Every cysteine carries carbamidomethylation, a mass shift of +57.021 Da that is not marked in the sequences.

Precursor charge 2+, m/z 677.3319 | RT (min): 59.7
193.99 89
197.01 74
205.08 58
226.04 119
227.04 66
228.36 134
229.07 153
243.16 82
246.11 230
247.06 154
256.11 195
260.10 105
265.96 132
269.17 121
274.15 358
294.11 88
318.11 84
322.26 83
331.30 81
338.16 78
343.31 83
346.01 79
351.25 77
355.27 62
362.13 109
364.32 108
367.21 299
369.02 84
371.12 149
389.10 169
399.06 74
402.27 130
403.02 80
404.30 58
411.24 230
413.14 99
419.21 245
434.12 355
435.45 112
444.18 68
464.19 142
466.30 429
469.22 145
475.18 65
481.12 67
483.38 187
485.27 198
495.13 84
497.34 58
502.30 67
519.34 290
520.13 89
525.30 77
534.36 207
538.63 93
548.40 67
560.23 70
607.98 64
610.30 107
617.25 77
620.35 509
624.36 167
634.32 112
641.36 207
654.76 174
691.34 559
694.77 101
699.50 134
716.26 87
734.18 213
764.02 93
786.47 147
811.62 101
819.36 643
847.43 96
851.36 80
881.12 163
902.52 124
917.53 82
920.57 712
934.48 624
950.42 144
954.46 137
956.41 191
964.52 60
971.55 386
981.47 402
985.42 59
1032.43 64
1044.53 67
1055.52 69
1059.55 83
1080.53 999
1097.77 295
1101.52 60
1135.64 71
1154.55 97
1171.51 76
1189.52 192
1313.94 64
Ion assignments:
y2: 260.10
y3: 331.30
y5: 519.34
y6: 620.35
y7: 691.34
y9: 819.36
y10: 920.57
y11: 1080.53
b2: 274.15
b3: 434.12
b7: 734.18
y2-NH3: 243.16
y5-NH3: 502.30
y10-H2O: 902.52
b2-H2O: 256.11
b7-H2O: 716.26
b12-H2O: 1189.52
a2: 246.11
Putative peptide: CLCTGAATSTAIK - 99%
Mods: only the fixed ones
Formula: C54H96N16O20S2
Calculated monoisotopic mass: 1352.6428 Da
Explained intensity: 35%
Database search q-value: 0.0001

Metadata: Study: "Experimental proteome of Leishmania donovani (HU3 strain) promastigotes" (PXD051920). This sample is of Leishmania donovani origin. The sample: strain: HU3; material: promastigote cells; time: mid-logarithmic growth phase; medium: RPMI with 10% fetal bovine serum and hemin. Enzyme used for proteolysis: trypsin. Acquired on LTQ Orbitrap Velos. Fragment tolerance: 0.5 m/z.